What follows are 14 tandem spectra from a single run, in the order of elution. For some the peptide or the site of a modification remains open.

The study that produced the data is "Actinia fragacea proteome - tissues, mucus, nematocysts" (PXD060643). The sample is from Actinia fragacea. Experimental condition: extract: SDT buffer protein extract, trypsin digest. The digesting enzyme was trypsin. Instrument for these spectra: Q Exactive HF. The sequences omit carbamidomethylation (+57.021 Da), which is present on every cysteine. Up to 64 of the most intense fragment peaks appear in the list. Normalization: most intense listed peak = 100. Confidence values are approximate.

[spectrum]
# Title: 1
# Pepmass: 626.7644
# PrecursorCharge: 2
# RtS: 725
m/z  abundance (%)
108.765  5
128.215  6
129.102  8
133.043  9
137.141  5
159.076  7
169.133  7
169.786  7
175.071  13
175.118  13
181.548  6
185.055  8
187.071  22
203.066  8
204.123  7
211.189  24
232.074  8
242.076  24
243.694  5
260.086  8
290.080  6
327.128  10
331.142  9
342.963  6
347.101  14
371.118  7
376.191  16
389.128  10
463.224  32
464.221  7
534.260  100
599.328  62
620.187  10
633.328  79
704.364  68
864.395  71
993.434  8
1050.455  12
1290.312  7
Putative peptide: unknown
Neutral mass: 1251.514 Da

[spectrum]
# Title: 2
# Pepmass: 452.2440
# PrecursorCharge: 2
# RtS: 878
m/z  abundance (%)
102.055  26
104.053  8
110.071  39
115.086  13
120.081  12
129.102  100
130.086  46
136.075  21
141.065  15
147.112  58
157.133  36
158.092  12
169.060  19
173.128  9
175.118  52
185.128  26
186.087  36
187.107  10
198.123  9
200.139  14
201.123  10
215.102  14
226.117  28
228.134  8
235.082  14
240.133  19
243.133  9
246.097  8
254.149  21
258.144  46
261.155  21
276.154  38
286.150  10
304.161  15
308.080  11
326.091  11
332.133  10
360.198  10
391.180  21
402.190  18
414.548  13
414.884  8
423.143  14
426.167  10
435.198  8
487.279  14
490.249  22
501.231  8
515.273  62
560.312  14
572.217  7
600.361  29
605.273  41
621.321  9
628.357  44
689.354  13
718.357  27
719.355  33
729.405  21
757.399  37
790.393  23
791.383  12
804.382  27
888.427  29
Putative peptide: IASLEENK - 70%
Neutral mass: 902.473 Da
Peak identities:
Imm-E: 102.055
y1-H2O: 129.102
y1-NH3: 130.086
y1: 147.112
a2: 157.133
b2: 185.128
b3-H2O: 254.149
y2: 261.155
y4-H2O: 501.231
y6: 719.355
y7: 790.393

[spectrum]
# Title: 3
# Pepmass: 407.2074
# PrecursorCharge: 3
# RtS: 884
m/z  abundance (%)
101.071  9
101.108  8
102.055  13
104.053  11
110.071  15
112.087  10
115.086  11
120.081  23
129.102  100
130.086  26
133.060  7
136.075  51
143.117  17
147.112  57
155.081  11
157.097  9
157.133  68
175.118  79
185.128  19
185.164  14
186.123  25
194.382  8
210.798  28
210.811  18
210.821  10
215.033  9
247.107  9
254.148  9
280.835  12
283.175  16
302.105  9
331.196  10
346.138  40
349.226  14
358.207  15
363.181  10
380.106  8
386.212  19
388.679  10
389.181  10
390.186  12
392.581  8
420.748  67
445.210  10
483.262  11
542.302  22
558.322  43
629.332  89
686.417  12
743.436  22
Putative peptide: unknown
Neutral mass: 1218.600 Da

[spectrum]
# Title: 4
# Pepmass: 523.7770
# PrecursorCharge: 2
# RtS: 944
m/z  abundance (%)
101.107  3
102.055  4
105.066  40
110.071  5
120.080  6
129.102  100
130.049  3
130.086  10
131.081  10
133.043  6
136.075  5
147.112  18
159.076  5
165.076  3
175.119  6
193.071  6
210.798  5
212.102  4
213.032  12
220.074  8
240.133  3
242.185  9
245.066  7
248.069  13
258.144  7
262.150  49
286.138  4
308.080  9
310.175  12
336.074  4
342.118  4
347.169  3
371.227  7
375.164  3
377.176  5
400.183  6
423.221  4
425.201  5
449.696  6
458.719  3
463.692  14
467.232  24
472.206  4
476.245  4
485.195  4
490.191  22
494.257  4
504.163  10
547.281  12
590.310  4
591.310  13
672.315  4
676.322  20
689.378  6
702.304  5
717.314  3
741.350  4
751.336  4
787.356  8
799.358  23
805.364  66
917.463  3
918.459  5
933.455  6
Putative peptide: IKEDADISR - 85%
Formula: C43H75N13O17 | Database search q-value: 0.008 | Neutral mass: 1045.539 Da
Peak identities:
Imm-K: 101.107
Imm-E: 102.055
y1: 175.119
b2: 242.185
y2: 262.150
b3: 371.227
y8-NH3++: 458.719
y8++: 467.232
b6: 672.315
y6: 676.322
y7-H2O: 787.356
y7: 805.364
y8: 933.455

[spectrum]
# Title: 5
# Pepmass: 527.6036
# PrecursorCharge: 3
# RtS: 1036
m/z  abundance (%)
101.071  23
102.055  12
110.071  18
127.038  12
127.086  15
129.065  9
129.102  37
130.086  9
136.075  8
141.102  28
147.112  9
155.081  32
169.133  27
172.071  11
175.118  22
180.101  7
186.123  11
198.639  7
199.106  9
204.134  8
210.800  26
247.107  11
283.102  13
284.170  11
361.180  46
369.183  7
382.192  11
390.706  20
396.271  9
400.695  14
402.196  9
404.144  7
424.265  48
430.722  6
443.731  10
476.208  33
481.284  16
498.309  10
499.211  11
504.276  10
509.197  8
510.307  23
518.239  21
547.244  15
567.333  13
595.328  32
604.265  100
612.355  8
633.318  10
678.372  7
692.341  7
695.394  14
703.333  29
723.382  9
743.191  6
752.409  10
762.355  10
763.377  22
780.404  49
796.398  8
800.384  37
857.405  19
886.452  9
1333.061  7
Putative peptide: unknown
Neutral mass: 1579.789 Da

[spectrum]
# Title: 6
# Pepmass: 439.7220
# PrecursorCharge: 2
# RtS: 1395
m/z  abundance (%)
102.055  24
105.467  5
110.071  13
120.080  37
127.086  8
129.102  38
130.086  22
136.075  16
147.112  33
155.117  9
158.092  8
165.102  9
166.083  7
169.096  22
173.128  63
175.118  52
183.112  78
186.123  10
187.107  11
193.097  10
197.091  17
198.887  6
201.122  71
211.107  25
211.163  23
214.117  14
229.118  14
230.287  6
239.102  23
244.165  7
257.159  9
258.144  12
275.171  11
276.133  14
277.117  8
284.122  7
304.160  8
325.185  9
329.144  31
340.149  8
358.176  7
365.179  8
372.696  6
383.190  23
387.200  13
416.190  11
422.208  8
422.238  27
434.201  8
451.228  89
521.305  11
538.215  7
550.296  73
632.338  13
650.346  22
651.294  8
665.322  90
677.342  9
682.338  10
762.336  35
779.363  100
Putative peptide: unidentified
Neutral mass: 877.429 Da

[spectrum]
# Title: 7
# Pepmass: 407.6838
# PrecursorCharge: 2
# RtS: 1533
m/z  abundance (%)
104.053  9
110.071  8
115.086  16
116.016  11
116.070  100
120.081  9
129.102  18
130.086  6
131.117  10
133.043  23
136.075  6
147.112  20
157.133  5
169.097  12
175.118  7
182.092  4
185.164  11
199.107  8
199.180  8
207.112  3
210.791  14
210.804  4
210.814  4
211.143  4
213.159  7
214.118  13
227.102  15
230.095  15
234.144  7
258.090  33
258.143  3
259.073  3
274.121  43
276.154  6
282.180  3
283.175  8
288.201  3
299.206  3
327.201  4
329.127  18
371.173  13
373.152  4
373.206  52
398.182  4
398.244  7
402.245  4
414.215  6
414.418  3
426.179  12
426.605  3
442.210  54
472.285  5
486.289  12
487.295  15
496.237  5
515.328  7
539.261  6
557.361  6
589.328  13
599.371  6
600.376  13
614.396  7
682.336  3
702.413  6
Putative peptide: unassigned
Neutral mass: 813.353 Da

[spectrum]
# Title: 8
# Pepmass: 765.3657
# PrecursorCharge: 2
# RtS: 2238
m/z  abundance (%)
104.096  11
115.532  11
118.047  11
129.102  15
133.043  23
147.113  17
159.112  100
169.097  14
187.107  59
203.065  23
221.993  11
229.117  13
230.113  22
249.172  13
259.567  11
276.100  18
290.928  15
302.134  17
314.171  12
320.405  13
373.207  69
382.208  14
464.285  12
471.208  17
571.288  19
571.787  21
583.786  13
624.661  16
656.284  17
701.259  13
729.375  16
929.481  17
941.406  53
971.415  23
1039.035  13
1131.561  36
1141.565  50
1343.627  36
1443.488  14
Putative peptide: unassigned
Neutral mass: 1528.717 Da

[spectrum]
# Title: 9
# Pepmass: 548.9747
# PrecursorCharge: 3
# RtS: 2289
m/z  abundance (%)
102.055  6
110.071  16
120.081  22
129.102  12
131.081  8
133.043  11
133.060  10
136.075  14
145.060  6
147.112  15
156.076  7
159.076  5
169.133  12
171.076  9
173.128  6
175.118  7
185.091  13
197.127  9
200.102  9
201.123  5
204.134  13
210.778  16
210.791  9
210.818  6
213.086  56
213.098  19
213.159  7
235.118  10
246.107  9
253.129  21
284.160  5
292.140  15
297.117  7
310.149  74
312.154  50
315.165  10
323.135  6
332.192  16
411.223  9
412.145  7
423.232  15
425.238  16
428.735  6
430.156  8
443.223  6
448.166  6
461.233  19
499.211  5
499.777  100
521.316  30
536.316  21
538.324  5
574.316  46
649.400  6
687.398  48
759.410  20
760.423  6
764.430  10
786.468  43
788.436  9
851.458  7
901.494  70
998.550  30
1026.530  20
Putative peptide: no confident match
Neutral mass: 1643.902 Da

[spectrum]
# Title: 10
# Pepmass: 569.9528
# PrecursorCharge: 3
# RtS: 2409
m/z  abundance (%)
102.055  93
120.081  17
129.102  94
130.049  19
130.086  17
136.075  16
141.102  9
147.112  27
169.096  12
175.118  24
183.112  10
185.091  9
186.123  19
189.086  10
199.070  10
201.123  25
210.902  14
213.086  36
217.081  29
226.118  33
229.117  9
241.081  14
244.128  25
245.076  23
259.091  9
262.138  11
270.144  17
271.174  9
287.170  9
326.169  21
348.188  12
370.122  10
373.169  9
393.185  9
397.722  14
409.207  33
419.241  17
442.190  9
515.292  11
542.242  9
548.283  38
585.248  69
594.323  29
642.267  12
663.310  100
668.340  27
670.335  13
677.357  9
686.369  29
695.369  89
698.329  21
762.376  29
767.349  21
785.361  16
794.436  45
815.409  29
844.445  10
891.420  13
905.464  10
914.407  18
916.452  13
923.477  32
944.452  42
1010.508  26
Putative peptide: not identified
Neutral mass: 1706.837 Da

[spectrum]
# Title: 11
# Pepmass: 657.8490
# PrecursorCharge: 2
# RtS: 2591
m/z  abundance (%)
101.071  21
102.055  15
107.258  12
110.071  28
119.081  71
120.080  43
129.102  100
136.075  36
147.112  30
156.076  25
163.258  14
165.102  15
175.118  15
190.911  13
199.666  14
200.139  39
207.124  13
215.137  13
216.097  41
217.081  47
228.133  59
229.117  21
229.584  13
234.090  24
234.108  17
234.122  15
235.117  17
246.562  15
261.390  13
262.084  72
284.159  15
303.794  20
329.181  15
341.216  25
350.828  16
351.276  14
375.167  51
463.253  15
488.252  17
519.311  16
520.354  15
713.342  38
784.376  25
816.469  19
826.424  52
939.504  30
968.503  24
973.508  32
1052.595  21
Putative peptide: unassigned
Neutral mass: 1313.683 Da

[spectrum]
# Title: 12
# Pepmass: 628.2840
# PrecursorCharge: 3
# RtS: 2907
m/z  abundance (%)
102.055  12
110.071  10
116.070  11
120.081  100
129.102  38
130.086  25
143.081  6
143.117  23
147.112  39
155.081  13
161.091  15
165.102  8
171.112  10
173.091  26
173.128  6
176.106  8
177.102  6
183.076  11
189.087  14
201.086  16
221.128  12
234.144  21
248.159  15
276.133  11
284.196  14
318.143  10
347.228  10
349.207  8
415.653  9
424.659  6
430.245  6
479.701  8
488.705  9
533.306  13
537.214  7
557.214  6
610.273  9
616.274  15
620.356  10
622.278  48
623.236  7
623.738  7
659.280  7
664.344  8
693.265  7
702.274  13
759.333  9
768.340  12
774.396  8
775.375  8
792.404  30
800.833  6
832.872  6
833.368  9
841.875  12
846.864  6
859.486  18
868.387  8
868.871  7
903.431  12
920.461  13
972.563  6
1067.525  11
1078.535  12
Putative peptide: unknown
Neutral mass: 1881.830 Da

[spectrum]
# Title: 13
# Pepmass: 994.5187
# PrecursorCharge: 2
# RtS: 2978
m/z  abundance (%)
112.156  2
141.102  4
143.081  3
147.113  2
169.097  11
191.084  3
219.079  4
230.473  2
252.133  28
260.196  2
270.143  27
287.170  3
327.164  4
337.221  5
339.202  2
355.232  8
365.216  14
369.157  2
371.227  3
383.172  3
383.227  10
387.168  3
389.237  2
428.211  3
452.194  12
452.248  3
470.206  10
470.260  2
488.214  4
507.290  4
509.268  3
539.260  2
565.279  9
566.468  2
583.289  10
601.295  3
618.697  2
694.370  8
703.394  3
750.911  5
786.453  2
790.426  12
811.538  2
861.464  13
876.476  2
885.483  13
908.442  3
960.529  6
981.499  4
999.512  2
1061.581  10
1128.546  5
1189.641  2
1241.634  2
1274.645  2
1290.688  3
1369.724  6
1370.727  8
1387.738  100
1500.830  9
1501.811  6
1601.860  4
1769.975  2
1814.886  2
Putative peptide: unknown
Neutral mass: 1987.023 Da

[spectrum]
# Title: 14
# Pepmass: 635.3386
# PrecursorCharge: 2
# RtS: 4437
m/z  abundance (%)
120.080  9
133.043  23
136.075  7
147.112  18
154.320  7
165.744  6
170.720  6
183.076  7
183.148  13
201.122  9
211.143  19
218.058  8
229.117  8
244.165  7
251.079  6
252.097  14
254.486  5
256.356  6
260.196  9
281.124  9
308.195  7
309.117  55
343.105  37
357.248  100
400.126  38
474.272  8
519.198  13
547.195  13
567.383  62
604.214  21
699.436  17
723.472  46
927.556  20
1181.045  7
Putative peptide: none found
Neutral mass: 1268.663 Da